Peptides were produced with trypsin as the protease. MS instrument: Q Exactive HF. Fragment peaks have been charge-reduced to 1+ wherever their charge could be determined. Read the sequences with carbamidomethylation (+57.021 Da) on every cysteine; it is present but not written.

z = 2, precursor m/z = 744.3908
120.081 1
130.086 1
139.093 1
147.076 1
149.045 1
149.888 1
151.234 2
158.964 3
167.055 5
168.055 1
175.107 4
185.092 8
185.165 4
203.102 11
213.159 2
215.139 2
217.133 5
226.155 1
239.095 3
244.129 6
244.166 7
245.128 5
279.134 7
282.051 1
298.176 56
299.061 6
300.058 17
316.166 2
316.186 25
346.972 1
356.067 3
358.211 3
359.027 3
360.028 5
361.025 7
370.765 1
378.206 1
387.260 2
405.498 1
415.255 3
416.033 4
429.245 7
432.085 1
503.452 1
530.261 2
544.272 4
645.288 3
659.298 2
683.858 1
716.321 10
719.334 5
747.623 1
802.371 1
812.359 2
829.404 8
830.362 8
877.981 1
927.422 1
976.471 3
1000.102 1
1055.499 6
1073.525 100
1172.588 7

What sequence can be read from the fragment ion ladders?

The 2+ precursor at m/z 744.3908 corresponds to a neutral mass of 1486.767 Da.

Starting from water plus a proton (19.018), the y series reads from the C-terminus:
y2 244.166: +225.148 = a mass that would fit K + P
y4 429.245: +185.079 = a mass that would fit A + N, or G + Q
y5 544.272: +115.027 = D
y6 659.298: +115.026 = D
y7 716.321: +57.023 = G
y8 829.404: +113.083 = L/I
y9 976.471: +147.067 = F
y10 1073.525: +97.054 = P
y11 1172.588: +99.063 = V
MH+ - last y ion: 315.19 = a gap, not read here

Series: b; read from: N-terminus; start: a proton (1.007):
b2 203.102: +202.095 = a mass that would fit A + M, or T + T
b3 316.186: +113.084 = L/I
b4 415.255: +99.069 = V

These singly charged ions give only part of the sequence: [202.095]LVPFLGDD[185.079][225.148]. L stands for leucine or isoleucine, which have the same mass.

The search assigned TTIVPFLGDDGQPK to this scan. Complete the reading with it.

TT weighs 202.095, for the gap of 202.095.
GQ weighs 185.080, for the gap of 185.079.
PK weighs 225.148, for the gap of 225.148.
The peptide's calculated mass is 1486.767 Da.

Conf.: 99%
Ion assignments: {"y2": 244.166, "y4": 429.245, "y5": 544.272, "y6": 659.298, "y7": 716.321, "y8": 829.404, "y9": 976.471, "y10": 1073.525, "y11": 1172.588, "b2": 203.102, "b3": 316.186, "b4": 415.255, "y1-NH3": 130.086, "y2-H2O": 226.155, "b2-H2O": 185.092, "b3-H2O": 298.176, "a2": 175.107, "a4": 387.260, "int. IV-CO": 185.165, "int. IV": 213.159, "int. TI": 215.139, "int. PF-CO": 217.133, "int. PF": 245.128, "int. PFL": 358.211, "int. PFLGD": 530.261, "int. PFLGDD": 645.288, "Imm-F": 120.081}